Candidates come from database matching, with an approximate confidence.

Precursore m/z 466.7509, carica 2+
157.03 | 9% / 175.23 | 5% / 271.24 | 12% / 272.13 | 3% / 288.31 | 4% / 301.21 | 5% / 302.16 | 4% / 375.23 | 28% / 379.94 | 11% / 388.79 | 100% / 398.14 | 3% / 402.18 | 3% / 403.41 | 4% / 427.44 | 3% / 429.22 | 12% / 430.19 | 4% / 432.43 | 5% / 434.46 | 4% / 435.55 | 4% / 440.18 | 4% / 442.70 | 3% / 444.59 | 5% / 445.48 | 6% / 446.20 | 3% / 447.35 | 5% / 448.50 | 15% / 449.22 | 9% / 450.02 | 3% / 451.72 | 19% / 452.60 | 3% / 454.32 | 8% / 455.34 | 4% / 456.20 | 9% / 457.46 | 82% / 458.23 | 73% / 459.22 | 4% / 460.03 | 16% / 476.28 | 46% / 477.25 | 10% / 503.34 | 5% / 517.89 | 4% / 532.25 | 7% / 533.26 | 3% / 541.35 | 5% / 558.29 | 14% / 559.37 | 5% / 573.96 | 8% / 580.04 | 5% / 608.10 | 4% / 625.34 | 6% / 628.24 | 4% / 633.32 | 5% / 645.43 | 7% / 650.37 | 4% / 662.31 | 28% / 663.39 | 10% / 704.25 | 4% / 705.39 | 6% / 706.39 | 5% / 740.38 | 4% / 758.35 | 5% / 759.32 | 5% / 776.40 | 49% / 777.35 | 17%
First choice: GVNWTSIR - very strong, 99%
Mods: none; Chemical formula: C41H65N13O12; Calculated mass: 931.4876 Da; Protein: NAD-dependent epimerase/dehydratase domain-containing protein (KP509_11G048000, A0A8T2TU57); Observed mass: 931.487 Da
Fragment assignments:
157.03 | 9% b2 / 175.23 | 5% y1 / 271.24 | 12% b3 or y2-NH3 / 272.13 | 3% none / 288.31 | 4% y2 / 301.21 | 5% none / 302.16 | 4% none / 375.23 | 28% y3 / 379.94 | 11% none / 388.79 | 100% y6++ / 398.14 | 3% none / 402.18 | 3% none / 403.41 | 4% none / 427.44 | 3% none / 429.22 | 12% a4 or y7-H2O++ / 430.19 | 4% none / 432.43 | 5% none / 434.46 | 4% none / 435.55 | 4% none / 440.18 | 4% b4-NH3 / 442.70 | 3% none / 444.59 | 5% none / 445.48 | 6% none / 446.20 | 3% none / 447.35 | 5% none / 448.50 | 15% none / 449.22 | 9% none / 450.02 | 3% none / 451.72 | 19% none / 452.60 | 3% none / 454.32 | 8% none / 455.34 | 4% none / 456.20 | 9% none / 457.46 | 82% prec-H2O++ / 458.23 | 73% none / 459.22 | 4% none / 460.03 | 16% none / 476.28 | 46% y4 / 477.25 | 10% y4 13C / 503.34 | 5% none / 517.89 | 4% none / 532.25 | 7% none / 533.26 | 3% none / 541.35 | 5% none / 558.29 | 14% b5 / 559.37 | 5% b5 13C / 573.96 | 8% none / 580.04 | 5% none / 608.10 | 4% none / 625.34 | 6% none / 628.24 | 4% b6-NH3 / 633.32 | 5% none / 645.43 | 7% none / 650.37 | 4% none / 662.31 | 28% y5 / 663.39 | 10% y5 13C / 704.25 | 4% none / 705.39 | 6% none / 706.39 | 5% none / 740.38 | 4% b7-H2O / 758.35 | 5% none / 759.32 | 5% none / 776.40 | 49% y6 / 777.35 | 17% y6 13C

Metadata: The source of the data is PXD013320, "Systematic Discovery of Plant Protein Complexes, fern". Origin (species): Ceratopteris richardii. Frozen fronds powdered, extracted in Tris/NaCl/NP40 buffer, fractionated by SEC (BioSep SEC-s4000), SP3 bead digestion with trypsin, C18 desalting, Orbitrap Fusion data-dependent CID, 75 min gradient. Sample conditions: run type: fraction series; material: frond extract; extract: native extract, size exclusion chromatography. The proteins underwent trypsin digestion. Instrument of acquisition: Orbitrap Fusion. Low-resolution MS/MS; allow 0.5 m/z on fragment masses.